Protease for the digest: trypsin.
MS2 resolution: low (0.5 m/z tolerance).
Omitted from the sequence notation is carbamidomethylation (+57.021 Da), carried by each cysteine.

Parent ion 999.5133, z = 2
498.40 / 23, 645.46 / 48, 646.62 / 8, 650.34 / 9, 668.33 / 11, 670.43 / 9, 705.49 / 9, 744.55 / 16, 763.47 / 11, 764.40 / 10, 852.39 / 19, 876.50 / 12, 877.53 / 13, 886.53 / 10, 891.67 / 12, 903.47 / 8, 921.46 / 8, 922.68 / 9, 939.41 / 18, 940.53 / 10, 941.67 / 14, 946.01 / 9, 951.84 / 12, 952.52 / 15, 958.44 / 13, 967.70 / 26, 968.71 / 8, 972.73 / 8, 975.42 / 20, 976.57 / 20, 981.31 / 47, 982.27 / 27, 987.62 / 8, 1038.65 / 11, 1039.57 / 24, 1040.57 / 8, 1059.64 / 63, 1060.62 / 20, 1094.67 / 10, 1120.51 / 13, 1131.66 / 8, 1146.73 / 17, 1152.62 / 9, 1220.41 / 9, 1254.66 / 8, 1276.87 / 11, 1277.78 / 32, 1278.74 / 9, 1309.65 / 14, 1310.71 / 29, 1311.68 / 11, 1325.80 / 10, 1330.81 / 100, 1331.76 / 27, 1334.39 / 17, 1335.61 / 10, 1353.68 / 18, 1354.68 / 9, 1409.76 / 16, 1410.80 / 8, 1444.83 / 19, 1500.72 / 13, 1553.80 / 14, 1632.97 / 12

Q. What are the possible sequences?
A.
1. M(+15.99)FASTNPSSPAFVFPLLR: almost certain

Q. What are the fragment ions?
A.
498.40  y(4)
645.46  y(5)
744.55  y(6)
891.67  y(7)
1059.64  y(9)
1146.73  y(10)
1330.81  y(12)
1444.83  y(13)
1632.97  y(15)
668.33  b(6)
852.39  b(8)
939.41  b(9)
1254.66  b(12)
1353.68  b(13)
1500.72  b(14)
650.34  b(6)-H2O
921.46  b(9)-H2O
646.62  y(5) iso1
940.53  b(9) iso1
1060.62  y(9) iso1
1331.76  y(12) iso1
1354.68  b(13) iso1

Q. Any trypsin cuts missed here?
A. There are none.

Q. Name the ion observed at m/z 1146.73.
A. It is y(10) at m/z 1146.73: the last 10 residues (SPAFVFPLLR), charge 1+.

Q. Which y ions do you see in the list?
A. y4, y5, y6, y7, y9, y10, y12, y13 and y15.